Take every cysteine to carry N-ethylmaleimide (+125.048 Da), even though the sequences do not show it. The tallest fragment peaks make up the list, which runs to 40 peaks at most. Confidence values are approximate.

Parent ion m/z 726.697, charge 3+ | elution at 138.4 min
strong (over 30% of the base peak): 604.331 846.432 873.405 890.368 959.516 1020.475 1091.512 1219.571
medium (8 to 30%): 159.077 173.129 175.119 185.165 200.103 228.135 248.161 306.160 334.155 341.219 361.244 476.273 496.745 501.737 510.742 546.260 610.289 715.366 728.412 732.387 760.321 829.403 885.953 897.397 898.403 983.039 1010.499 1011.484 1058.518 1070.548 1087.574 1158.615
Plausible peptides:
#1 SAGDDRSALFAQINQGADITK, very high
Modifications: none; Monoisotopic mass: 2177.0713 Da; Cleavages seen: 12 of 20; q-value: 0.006; Protein match: Adenylyl cyclase-associated protein (capt, Q9VPX6); Protein positions: 561-581; Observed mass: 2177.069 Da; Termini: one end was not made by the enzyme; Order taken from the database: S1-A2, G3-A8, G16-A17, T20-K21
What each peak is: 846.432 is y8+ | 873.405 is b9+ | 959.516 is y9+ | 1219.571 is b12+ | 1020.475 is b10+ | 604.331 is y6+ | 1091.512 is b11+ | 200.103 is int. AQ | 248.161 is y2+ | 546.260 is b11++ | 510.742 is b10++ | 760.321 is b8+ | 1087.574 is y10+ | 610.289 is b12++ | 228.135 is int. IN | 1070.548 is y10-NH3+ | 715.366 is y7-NH3+ | 732.387 is y7+ | 1158.615 is y11+ | 361.244 is y3+ | 829.403 is y8-NH3+ | 159.077 is b2+ | 476.273 is y4+ | 501.737 is b10-H2O++

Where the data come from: This sample is of Drosophila melanogaster origin. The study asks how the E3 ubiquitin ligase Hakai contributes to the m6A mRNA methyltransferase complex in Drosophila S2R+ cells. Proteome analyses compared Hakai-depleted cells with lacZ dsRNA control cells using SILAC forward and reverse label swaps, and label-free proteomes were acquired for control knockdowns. Sample details: strain: S2R+; material: cells; genotype: control knockdown (lacZ dsRNA). Digested with trypsin. The fragmentation method was HCD, and the measurements were made on Q Exactive Plus.